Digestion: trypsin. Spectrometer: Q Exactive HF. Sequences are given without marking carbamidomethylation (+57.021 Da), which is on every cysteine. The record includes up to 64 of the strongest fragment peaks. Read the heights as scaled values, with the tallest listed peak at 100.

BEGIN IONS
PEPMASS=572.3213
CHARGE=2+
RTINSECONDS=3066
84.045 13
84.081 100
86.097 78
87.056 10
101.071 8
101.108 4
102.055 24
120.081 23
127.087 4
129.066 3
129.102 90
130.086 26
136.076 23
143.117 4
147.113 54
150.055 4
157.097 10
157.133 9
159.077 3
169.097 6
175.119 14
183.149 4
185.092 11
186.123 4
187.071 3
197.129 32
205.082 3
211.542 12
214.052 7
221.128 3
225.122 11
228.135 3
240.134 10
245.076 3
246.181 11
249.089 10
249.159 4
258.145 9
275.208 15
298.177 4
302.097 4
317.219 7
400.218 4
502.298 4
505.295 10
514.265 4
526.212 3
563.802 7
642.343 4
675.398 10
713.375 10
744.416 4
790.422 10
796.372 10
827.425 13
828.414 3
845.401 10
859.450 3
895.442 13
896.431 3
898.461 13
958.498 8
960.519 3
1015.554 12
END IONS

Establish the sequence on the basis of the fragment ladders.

In neutral form, the 2+ precursor at m/z 572.3213 has a mass of 1142.628 Da.

y series, read from the C-terminus, starting from water plus a proton (19.018):
y1 147.113: +128.095 = K
y2 246.181: +99.068 = V
y3 317.219: +71.038 = A
y5 502.298: +185.079 = maybe A + N, or G + Q; order not shown
y7 744.416: +242.118 = maybe E + L/I, or K + N, or N + Q; order not shown
y8 859.450: +115.034 = D
From the final y ion to the whole peptide (MH+): 284.19 = maybe K + R; order not shown

Stepping through the b ions from the N-terminus, beginning from a proton (1.007):
b2 186.123: +185.116 = maybe G + K; order not shown
b4 400.218: +214.095 = maybe D + V; order not shown
b6 642.343: +242.125 = maybe E + L/I, or K + N; order not shown
b7 713.375: +71.032 = A
b8 827.425: +114.050 = N
b9 898.461: +71.036 = A
What remains between the final b ion and the whole peptide (MH+, less water)? 227.16 = maybe K + V; order not shown

Given the precursor mass, the b ion at 186.123 and the y ion at 859.450 break bonds that are 99.07 apart: V

These steps get as far as <185.116>VD<242.125>ANAVK, leaving the gaps open.

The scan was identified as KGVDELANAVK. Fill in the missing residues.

Gap 185.116 -> KG (185.116)
Gap 242.125 -> EL (242.127)
Whole peptide: calculated 1142.630 Da, measured 1142.628.

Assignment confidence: confident, 99%
Peaks accounted for:
  147.113 y1 +K
  246.181 y2 +V
  317.219 y3 +A
  502.298 y5 +AN
  744.416 y7 +EL
  859.450 y8 +D
  186.123 b2 +KG
  400.218 b4 +VD
  642.343 b6 +EL
  713.375 b7 +A
  827.425 b8 +N
  898.461 b9 +A
  129.102 y1-H2O
  130.086 y1-NH3
  169.097 b2-NH3
  101.108 a1
  563.802 p-NH3^2
  84.045 imm(E-H2O)
  84.081 imm(K-NH3)
  86.097 imm(L/I)
  87.056 imm(N)
  102.055 imm(E)